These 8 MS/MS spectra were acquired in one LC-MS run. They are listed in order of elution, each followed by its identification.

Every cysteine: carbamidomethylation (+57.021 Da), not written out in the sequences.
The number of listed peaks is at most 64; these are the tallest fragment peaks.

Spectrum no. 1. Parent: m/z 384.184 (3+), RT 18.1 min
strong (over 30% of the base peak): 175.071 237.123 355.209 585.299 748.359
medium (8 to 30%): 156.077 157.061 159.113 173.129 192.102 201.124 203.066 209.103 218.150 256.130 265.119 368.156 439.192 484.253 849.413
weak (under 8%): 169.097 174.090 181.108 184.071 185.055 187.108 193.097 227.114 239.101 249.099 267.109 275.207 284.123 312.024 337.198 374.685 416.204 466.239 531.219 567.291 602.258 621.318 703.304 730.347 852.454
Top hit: DSVTYTEHAK (confidence 0.99)
PTMs: none; Calculated mass: 1149.5302 Da; Bond coverage: 7 of 9
Ion assignments:
218.150 y2
355.209 y3
484.253 y4
585.299 y5
748.359 y6
374.685 y6^2+
849.413 y7
203.066 b2
201.124 y2-NH3
337.198 y3-H2O
466.239 y4-H2O
567.291 y5-H2O
730.347 y6-H2O
416.204 y7-H2O^2+
185.055 b2-H2O
284.123 b3-H2O
175.071 a2
159.113 internal SV-CO
169.097 internal SV-H2O
181.108 internal HA-CO
187.108 internal SV
209.103 internal HA
237.123 internal TY-CO
249.099 internal EH-H2O
265.119 internal TY
267.109 internal EH
368.156 internal TEH
439.192 internal TEHA
531.219 internal YTEH

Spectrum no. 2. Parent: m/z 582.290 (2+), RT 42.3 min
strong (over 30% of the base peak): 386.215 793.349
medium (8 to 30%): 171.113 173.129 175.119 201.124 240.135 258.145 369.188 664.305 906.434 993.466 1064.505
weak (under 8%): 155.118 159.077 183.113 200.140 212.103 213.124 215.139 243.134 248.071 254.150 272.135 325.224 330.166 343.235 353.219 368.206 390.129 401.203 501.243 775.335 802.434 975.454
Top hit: VASIEYDPNR (confidence 0.99)
PTMs: none; Calculated mass: 1162.5619 Da; Bond coverage: 8 of 9
Ion assignments:
175.119 y1
386.215 y3
501.243 y4
664.305 y5
793.349 y6
906.434 y7
993.466 y8
1064.505 y9
171.113 b2
258.145 b3
272.135 y2-NH3
368.206 y3-H2O
369.188 y3-NH3
775.335 y6-H2O
975.454 y8-H2O
240.135 b3-H2O
353.219 b4-H2O
159.077 internal AS
173.129 internal SI-CO
183.113 internal SI-H2O
201.124 internal SI
212.103 internal PN
215.139 internal IE-CO
243.134 internal IE
330.166 internal SIE
401.203 internal ASIE

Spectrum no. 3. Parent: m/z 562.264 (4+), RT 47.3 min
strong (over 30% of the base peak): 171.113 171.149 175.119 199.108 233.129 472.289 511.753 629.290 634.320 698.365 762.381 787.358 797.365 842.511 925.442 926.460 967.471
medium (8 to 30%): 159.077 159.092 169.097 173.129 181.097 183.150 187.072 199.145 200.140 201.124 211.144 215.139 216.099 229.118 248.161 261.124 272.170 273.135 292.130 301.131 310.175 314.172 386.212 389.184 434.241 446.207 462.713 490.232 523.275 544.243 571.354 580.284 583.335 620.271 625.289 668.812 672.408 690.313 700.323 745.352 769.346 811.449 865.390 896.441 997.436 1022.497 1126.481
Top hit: RDEIDASHYPAFHQM[Oxidation]EGVK (confidence 0.90)
PTMs: oxidation on M15; Calculated mass: 2245.0222 Da; Bond coverage: 5 of 18
Ion assignments:
580.284 y10^2+
629.290 b5
700.323 b6
787.358 b7
462.713 b8^2+
544.243 b9^2+
690.313 y6-NH3
769.346 b7-H2O

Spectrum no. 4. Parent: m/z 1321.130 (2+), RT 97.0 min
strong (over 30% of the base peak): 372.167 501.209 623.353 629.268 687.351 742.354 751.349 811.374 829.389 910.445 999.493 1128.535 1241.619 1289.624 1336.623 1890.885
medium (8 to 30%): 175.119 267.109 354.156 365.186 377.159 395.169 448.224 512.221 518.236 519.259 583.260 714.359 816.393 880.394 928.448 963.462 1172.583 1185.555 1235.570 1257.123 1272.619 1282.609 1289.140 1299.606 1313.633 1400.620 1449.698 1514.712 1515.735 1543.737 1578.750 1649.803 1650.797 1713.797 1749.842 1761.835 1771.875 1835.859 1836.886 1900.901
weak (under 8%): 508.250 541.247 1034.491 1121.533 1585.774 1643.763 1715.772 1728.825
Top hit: AYHEQLSVAEITNSSFEPASMMAK (confidence 0.90)
PTMs: none; Calculated mass: 2640.2200 Da; Bond coverage: 10 of 23
Ion assignments:
1400.620 y13
1713.797 y16
372.167 b3
501.209 b4
629.268 b5
742.354 b6
829.389 b7
928.448 b8
999.493 b9
1128.535 b10
1241.619 b11
1543.737 b14
354.156 b3-H2O
811.374 b7-H2O
910.445 b8-H2O
714.359 a6
267.109 internal HE
377.159 internal HEQ-H2O
395.169 internal HEQ
508.250 internal HEQL

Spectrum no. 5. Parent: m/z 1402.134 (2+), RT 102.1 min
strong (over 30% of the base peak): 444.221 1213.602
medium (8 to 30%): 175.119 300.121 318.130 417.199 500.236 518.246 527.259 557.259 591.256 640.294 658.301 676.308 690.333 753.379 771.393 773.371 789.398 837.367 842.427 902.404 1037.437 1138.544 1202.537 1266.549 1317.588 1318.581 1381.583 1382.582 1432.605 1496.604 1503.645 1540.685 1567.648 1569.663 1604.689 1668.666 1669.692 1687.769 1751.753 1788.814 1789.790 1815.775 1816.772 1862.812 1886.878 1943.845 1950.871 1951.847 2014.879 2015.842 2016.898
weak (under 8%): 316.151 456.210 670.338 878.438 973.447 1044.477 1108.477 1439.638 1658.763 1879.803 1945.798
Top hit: TTDVTGTIAQFTSDDGSTAEMVMPGDR (confidence 0.90)
PTMs: none; Calculated mass: 2802.2324 Da; Bond coverage: 11 of 26
Ion assignments:
175.119 y1
444.221 y4
1567.648 y15
1668.666 y16
1815.775 y17
1943.845 y18
2014.879 y19
318.130 b3
417.199 b4
518.246 b5
676.308 b7
789.398 b8
300.121 b3-H2O
500.236 b5-H2O
557.259 b6-H2O
658.301 b7-H2O
771.393 b8-H2O
842.427 b9-H2O
316.151 internal TDV
1816.772 y17 13C

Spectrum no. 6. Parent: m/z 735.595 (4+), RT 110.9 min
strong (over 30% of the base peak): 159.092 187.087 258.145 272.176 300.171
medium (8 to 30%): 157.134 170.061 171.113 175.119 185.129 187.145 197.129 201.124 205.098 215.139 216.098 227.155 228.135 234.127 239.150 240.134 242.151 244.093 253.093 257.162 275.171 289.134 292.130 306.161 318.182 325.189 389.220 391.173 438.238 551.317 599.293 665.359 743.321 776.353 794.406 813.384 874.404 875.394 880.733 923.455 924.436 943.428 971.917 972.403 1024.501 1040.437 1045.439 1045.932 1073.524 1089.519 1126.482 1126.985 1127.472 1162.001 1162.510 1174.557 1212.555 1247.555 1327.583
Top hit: IWFGLATAHDFESHDGMTEENLYQK (confidence 0.99)
PTMs: none; Calculated mass: 2938.3232 Da; Bond coverage: 15 of 24
Ion assignments:
275.171 y2
438.238 y3
551.317 y4
665.359 y5
794.406 y6
923.455 y7
1024.501 y8
1212.555 y10
1327.583 y11
776.353 y13^2+
971.917 y16^2+
1040.437 y17^2+
1126.482 y19^2+
1162.001 y20^2+
880.733 y23^3+
300.171 b2
257.162 y2-H2O
258.145 y2-NH3
272.176 a2
157.134 internal LA-CO
171.113 internal GL
185.129 internal LA
205.098 internal FG
216.098 internal EN-CO
228.135 internal NL
242.151 internal GLA
244.093 internal EN
253.093 internal HD
292.130 internal YQ
318.182 internal FGL
389.220 internal FGLA
159.092 imm W
1126.985 y19^2+ 13C
1162.510 y20^2+ 13C

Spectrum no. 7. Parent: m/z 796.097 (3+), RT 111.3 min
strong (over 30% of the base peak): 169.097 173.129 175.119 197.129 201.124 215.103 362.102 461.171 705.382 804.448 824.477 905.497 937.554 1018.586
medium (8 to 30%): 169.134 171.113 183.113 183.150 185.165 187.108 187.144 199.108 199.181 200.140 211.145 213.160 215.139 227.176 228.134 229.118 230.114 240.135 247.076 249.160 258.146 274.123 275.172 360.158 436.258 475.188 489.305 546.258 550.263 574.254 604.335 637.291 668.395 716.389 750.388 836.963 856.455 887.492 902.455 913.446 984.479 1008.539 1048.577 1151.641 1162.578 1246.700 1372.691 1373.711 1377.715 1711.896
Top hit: ICPIETPEGPNAGLIGVLATHAR (confidence 0.90)
PTMs: only the fixed ones; Calculated mass: 2385.2475 Da; Bond coverage: 8 of 22
Ion assignments:
175.119 y1
668.395 y6
824.477 y8
937.554 y9
836.963 y17^2+
887.492 y18^2+
1008.539 y20^2+
274.123 b2
1048.577 y21-NH3^2+

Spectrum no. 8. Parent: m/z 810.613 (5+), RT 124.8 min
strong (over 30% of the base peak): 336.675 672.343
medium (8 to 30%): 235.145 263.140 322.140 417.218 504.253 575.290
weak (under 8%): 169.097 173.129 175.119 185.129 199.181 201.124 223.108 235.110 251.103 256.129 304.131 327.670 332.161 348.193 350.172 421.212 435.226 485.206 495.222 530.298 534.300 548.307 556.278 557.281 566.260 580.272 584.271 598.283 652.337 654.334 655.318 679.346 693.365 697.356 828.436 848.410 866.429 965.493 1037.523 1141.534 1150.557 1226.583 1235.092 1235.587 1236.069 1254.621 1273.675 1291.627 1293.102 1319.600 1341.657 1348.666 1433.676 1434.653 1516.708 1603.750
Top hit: YVSYALLSGDSSVLEDRCLNGLKETYSSLGVPASGNAR (confidence 0.90)
PTMs: only the fixed ones; Calculated mass: 4047.9848 Da; Bond coverage: 11 of 37
Ion assignments:
175.119 y1
417.218 y4
504.253 y5
575.290 y6
672.343 y7
336.675 y7^2+
828.436 y9
263.140 b2
350.172 b3
584.271 b5
697.356 b6
1150.557 b21^2+
557.281 y6-H2O
654.334 y7-H2O
655.318 y7-NH3
327.670 y7-H2O^2+
332.161 b3-H2O
495.222 b4-H2O
566.260 b5-H2O
679.346 b6-H2O
1141.534 b21-H2O^2+
235.145 a2
556.278 a5
169.097 internal PA
173.129 internal LS-CO
185.129 internal AL
201.124 internal LS
223.108 internal SY-CO
235.110 internal YA
251.103 internal SY
256.129 internal PAS
304.131 internal SYA-H2O
322.140 internal SYA
348.193 internal YAL
421.212 internal VSYA
435.226 internal SYAL

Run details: Enzymatic digestion was performed using trypsin. Source instrument: Q Exactive.